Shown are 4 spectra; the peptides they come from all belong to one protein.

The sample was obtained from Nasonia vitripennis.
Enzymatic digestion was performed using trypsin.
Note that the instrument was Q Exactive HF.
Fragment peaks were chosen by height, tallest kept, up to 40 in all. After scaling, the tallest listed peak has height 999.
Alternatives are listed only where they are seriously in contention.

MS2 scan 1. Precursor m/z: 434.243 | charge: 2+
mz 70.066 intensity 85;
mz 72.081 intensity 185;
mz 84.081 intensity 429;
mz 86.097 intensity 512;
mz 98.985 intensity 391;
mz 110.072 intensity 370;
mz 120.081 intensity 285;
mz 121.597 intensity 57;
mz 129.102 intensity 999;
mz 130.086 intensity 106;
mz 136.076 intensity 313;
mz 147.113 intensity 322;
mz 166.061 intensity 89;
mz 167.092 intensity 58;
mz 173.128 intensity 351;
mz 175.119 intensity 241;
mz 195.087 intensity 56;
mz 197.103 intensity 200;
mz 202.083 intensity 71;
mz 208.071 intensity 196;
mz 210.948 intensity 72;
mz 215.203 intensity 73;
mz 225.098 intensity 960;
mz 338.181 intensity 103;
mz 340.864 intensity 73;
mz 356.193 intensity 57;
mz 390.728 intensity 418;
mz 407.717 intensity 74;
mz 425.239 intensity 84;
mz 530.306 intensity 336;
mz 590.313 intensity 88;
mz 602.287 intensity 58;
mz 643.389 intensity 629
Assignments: 175.119: y1+ +R | 530.306: y4+ +NQI | 643.389: y5+ +L | 390.728: y6++ +H | 225.098: b2+ +SH | 338.181: b3+ +L | 197.103: a2+ | 425.239: parent-H2O++ | 356.193: LNQ internal | 86.097: L/I immonium | 110.072: H immonium
Suggested sequence: SHLNQIR, probability 98%

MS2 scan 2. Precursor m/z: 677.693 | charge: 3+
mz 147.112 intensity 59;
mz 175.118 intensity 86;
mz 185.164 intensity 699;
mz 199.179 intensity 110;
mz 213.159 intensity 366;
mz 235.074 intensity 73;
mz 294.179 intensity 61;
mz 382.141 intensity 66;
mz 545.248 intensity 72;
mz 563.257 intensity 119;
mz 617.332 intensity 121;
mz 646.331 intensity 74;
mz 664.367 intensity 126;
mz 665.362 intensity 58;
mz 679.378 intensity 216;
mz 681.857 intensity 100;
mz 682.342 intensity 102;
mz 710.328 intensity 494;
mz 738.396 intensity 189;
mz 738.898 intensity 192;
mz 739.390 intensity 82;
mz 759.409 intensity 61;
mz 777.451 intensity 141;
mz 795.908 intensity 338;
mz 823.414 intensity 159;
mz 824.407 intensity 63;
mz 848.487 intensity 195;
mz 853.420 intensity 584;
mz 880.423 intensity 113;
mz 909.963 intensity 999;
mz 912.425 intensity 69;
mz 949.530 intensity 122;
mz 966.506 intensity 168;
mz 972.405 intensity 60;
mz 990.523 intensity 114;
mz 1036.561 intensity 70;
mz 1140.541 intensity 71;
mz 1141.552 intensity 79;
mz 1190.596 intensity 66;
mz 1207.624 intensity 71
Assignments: 175.118: y1+ +R | 679.378: y5+ | 990.523: y8+ +PVD | 617.332: y10++ +SR | 681.857: y11++ +E | 738.396: y12++ +L | 795.908: y13++ +D | 853.420: y14++ +D | 909.963: y15++ +L | 966.506: y16++ +L | 213.159: b2+ +VL | 185.164: a2+ | 738.898: y12++ iso1
Suggested sequence: VLLDDLESRPVDIEYVR, probability 90%

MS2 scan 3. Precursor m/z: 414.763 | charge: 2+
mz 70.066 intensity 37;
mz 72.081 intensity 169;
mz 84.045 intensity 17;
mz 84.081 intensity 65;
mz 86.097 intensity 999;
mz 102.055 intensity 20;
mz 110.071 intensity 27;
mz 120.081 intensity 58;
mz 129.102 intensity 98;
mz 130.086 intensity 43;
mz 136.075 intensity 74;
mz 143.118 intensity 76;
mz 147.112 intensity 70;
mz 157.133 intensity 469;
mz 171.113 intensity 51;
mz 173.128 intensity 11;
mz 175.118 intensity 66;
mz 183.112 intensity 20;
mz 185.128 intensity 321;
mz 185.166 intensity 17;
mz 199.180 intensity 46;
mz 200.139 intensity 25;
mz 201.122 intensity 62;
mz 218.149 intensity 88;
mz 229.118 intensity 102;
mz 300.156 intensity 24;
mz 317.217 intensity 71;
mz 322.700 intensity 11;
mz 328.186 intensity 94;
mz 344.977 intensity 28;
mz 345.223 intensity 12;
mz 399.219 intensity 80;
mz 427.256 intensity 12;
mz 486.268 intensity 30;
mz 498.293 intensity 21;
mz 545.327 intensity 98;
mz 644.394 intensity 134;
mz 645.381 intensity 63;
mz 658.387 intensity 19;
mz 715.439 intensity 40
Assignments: 147.112: y1+ +K | 218.149: y2+ +A | 317.217: y3+ +V | 545.327: y5+ +EV | 644.394: y6+ +V | 322.700: y6++ | 715.439: y7+ +A | 185.128: b2+ +LA | 129.102: y1-H2O+ | 130.086: y1-NH3+ | 200.139: y2-H2O+ | 201.122: y2-NH3+ | 157.133: a2+ | 143.118: AV-CO internal | 171.113: AV internal | 229.118: VE internal | 300.156: AVE internal | 328.186: VEV internal | 427.256: VEVV internal | 72.081: V immonium | 84.045: E-H2O immonium | 84.081: K-NH3 immonium | 86.097: L/I immonium | 102.055: E immonium
Suggested sequence: LAVEVVAK, probability 99%

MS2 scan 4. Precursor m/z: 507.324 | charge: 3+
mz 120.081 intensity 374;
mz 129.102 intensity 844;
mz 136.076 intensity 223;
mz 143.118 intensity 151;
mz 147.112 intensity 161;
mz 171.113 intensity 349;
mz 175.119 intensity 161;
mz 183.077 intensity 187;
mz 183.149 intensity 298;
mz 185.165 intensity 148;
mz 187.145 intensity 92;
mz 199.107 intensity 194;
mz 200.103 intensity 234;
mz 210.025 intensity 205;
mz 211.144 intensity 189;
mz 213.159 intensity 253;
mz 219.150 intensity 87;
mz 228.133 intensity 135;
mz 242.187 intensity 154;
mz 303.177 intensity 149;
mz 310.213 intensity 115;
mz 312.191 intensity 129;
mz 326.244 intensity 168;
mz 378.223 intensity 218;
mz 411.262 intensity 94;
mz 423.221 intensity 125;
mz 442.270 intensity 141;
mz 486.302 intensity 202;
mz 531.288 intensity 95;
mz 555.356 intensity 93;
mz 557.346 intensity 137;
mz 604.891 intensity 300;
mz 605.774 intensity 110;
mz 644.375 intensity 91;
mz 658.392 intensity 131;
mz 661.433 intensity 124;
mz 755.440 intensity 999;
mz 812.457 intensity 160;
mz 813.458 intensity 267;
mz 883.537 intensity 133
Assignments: 175.119: y1+ +R | 486.302: y4+ +PTL | 557.346: y5+ +A | 658.392: y6+ +T | 755.440: y7+ +P | 378.223: y7++ | 883.537: y8+ +K | 442.270: y8++ | 555.356: y10++ +LL | 604.891: y11++ +V | 661.433: y12++ +I | 199.107: b2+ +TP | 312.191: b3+ +I | 411.262: b4+ +V | 171.113: a2+ | 183.149: PI-CO internal | 185.165: IV-CO internal | 211.144: PI internal | 213.159: IV internal | 242.187: LK internal | 310.213: PIV internal | 326.244: IVL internal
Suggested sequence: TPIVLLKPTAPTLR, probability 99%

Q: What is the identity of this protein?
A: Fatty acid synthase (A0A7M7H896).